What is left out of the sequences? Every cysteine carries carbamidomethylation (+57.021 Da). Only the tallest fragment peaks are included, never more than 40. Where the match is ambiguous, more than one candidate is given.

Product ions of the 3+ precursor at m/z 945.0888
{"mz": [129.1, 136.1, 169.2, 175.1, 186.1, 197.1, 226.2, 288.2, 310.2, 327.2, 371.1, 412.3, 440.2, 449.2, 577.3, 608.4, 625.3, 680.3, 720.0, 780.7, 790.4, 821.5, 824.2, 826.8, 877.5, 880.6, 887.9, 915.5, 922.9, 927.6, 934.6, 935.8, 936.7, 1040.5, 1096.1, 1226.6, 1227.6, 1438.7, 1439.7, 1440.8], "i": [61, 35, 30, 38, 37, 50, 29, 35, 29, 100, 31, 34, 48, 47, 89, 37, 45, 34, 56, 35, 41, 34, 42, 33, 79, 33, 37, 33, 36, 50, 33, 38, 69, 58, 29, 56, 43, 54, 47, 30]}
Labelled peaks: y1 +R (175.1) | y3 +CN (449.2) | y4 +Q (577.3) | y6 +NV (790.4) | y7 +S (877.5) | y8 +Y (1040.5) | y10 +GE (1226.6) | y12 +PD (1438.7) | y12^2 (720.0) | b2 +AN (186.1) | b6 (625.3) | b8 +PV (821.5) | b9 +I (934.6) | y19-H2O^2 (1096.1) | b2-NH3 (169.2) | b16-H2O^2 (824.2) | immonium Y (136.1) | y10 M+1 (1227.6) | y12 M+1 (1439.7)
Assignment: ANPNDIPVIAECTPDGEYSNVQCNR
Chance of being right: 99%
Alternatives: none
Elemental formula: C116H181N35O44S2
Share of listed intensity explained: 50%

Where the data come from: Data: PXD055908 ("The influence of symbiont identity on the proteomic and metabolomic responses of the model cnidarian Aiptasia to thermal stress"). The origin of the sample is Exaiptasia diaphana. The sample: material: host tissue fraction (symbionts removed). Digestion enzyme: trypsin. The spectra come from Orbitrap Fusion Lumos, and fragmentation was by HCD. Expect fragment mass errors of up to 0.5 m/z.